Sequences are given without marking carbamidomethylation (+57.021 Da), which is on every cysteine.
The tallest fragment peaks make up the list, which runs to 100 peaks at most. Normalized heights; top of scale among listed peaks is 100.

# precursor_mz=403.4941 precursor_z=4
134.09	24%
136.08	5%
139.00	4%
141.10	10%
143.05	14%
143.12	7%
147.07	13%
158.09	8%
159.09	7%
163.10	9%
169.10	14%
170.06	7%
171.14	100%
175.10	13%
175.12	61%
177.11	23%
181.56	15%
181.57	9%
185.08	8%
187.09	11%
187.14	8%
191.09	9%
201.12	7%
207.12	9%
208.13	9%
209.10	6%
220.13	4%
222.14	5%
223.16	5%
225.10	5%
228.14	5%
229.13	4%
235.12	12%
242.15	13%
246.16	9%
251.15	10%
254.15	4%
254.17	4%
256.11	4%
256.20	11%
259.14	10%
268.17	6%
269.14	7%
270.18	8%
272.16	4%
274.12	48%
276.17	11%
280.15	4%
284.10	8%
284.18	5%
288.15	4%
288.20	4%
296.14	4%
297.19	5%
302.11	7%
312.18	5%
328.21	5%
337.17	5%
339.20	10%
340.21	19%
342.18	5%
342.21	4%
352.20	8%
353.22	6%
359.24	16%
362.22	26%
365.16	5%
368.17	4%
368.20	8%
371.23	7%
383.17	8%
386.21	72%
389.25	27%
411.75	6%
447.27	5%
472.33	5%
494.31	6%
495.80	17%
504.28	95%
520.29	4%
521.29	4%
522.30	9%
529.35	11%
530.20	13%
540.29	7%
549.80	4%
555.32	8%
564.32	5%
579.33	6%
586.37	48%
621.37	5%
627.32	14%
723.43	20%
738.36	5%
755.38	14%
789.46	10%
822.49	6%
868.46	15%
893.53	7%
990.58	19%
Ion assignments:
175.12  y1
586.37  y6
362.22  y7++
177.11  b3-H2O++
723.43  y7
990.58  y10
495.80  y10++
359.24  y3
529.35  y5
789.46  b7
246.16  y2
522.30  int K(+42.01)TLH
158.09  y1-NH3
270.18  b2
352.20  int TLH
893.53  y9
371.23  b3
143.12  imm. K(ac)
411.75  y8++
822.49  y8
353.22  b3-H2O
268.17  int PAV
447.27  y9++
621.37  b5
472.33  y4
228.14  int GGI
564.32  y11++
229.13  y2-NH3
342.21  y3-NH3
ID: VK(+42.01)TLHPAVHGGILAR (fairly confident) or (+42.01)-VKTLHPAVHGGILAR (doubtful)
Too few site-determining ions to place the modification firmly.
Modifications: acetylation on K2 | Monoisotopic mass: 1609.9416 Da | Bonds covered: 13 of 14 | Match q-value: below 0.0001 | Source protein: Bifunctional purine biosynthesis protein ADE17 (ADE17, P38009) | Order not fixed by the main ion series: V1-K2

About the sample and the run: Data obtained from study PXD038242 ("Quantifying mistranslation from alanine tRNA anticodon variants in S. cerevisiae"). Species of origin: Saccharomyces cerevisiae. The sample: material: cells; medium: medium lacking leucine and uracil. Enzymatic digestion was performed using trypsin. Instrument = Orbitrap Eclipse; fragmentation = HCD.